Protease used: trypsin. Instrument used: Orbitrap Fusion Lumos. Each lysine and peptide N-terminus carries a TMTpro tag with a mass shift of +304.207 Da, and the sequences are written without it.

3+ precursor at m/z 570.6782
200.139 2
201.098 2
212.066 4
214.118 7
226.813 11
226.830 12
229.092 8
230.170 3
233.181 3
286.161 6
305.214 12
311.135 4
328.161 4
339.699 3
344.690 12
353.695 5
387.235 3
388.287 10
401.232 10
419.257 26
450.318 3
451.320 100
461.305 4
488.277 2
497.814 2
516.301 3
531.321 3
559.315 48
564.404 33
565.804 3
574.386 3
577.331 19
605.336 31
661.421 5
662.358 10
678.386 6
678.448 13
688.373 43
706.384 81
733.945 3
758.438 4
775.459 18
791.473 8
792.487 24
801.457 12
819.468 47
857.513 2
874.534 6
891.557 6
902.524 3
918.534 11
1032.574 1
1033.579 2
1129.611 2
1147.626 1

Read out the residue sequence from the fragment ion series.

The 3+ precursor at m/z 570.6782 corresponds to a neutral mass of 1709.013 Da.

y ladder from the C-terminus, baseline water + proton = 19.018:
y1 451.320: +432.302 = K(+304.21)
y2 564.404: +113.084 = L/I
y3 678.448: +114.044 = N
y4 792.487: +114.039 = N
y5 891.557: +99.070 = V
From the end of the y ladder to the whole peptide (MH+): 818.46 = an unread stretch

The b ladder begins at 1.007 (a proton) and is read from the N-terminus:
b1 419.257: +418.250 = N with the terminal +304.21
b2 605.336: +186.079 = W
b3 706.384: +101.048 = T
b4 819.468: +113.084 = L/I
b5 918.534: +99.066 = V
b6 1032.574: +114.040 = N
How far from the last b ion to MH+ minus water? 659.44 = an unread stretch

Record: peptide NWTIVNNLK, matched; mass 1709.012 Da, calculated. The ladders do not distinguish L from I.

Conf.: 99%
Matched peaks: 451.320 is y1; 564.404 is y2; 678.448 is y3; 792.487 is y4; 891.557 is y5; 419.257 is b1; 605.336 is b2; 706.384 is b3; 819.468 is b4; 918.534 is b5; 1032.574 is b6; 661.421 is y3-NH3; 775.459 is y4-NH3; 874.534 is y5-NH3; 688.373 is b3-H2O; 801.457 is b4-H2O; 678.386 is a3; 791.473 is a4; 201.098 is NN-CO internal; 214.118 is VN internal; 229.092 is NN internal; 328.161 is VNN internal; 305.214 is cleaved tag; 1033.579 is b6 M+1